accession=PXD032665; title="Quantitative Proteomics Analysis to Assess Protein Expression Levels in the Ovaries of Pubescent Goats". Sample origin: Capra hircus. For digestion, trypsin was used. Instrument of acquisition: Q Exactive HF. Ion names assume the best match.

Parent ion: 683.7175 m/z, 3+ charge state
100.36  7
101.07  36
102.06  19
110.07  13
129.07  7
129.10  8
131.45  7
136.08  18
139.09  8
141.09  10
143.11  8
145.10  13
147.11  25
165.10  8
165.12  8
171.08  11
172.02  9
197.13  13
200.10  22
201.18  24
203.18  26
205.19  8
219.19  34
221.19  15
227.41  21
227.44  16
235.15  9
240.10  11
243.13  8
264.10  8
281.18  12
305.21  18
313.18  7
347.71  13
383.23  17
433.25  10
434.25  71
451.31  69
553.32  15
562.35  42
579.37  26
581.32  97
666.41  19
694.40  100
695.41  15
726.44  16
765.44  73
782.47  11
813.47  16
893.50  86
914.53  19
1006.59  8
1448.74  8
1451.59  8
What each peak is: 451.31 is y1; 579.37 is y2; 726.44 is y3; 813.47 is y4; 914.53 is y5; 434.25 is b1; 581.32 is b2; 694.40 is b3; 765.44 is b4; 893.50 is b5; 1006.59 is b6; 562.35 is y2-NH3; 553.32 is a2; 666.41 is a3; 243.13 is internal LE; 313.18 is internal LAQ; 101.07 is immonium Q; 102.06 is immonium E; 305.21 is tag ion
Shortlist:
* (itraq8)-EFLAQLETSFQK(itraq8): 0.99
Modifications: an iTRAQ 8-plex tag on the N-terminus and an iTRAQ 8-plex tag on K12; Chemical formula: C80[13C]14H149N21[15N]2O27; Intensity explained: 62%; Neutral mass: 2048.131 Da; Residues whose order the peaks leave open: none